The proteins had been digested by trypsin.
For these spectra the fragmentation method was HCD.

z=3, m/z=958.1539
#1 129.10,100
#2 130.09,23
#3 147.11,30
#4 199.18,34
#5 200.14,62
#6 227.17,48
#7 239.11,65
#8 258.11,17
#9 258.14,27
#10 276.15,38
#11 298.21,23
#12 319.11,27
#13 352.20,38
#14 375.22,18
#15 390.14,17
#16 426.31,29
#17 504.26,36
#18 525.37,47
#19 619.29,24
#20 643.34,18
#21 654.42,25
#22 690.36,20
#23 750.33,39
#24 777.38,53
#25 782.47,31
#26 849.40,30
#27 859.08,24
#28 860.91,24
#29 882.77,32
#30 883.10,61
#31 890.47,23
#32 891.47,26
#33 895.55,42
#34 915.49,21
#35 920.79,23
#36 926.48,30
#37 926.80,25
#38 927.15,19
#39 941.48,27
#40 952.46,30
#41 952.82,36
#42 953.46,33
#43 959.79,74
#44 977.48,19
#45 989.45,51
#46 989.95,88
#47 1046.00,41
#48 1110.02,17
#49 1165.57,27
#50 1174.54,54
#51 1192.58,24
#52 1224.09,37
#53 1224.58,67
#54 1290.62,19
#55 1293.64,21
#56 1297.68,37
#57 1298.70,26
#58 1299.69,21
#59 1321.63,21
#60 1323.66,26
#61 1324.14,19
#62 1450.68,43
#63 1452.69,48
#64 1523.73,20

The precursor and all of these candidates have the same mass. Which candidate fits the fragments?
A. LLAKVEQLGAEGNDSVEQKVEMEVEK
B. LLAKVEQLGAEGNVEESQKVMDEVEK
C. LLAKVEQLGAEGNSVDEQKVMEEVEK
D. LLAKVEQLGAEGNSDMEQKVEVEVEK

B, which is LLAKVEQLGAEGNVEESQKVMDEVEK. Matched b and y ions per candidate: 19 for A, 25 for B, 19 for C and 18 for D.

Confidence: 99%
Fragment assignments:
147.11 → y1
276.15 → y2
375.22 → y3
504.26 → y4
619.29 → y5
750.33 → y6
849.40 → y7
977.48 → y8
1192.58 → y10
1321.63 → y11
1450.68 → y12
860.91 → y15²⁺
989.45 → y18²⁺
1046.00 → y19²⁺
1110.02 → y20²⁺
1174.54 → y21²⁺
1224.09 → y22²⁺
859.08 → y23³⁺
1323.66 → y24²⁺
882.77 → y24³⁺
227.17 → b2
298.21 → b3
426.31 → b4
525.37 → b5
654.42 → b6
782.47 → b7
895.55 → b8
129.10 → y1-H2O
130.09 → y1-NH3
258.14 → y2-H2O
1290.62 → b24-NH3²⁺
199.18 → a2
200.14 → AK internal
258.11 → EQ internal
989.95 → y18²⁺ M+1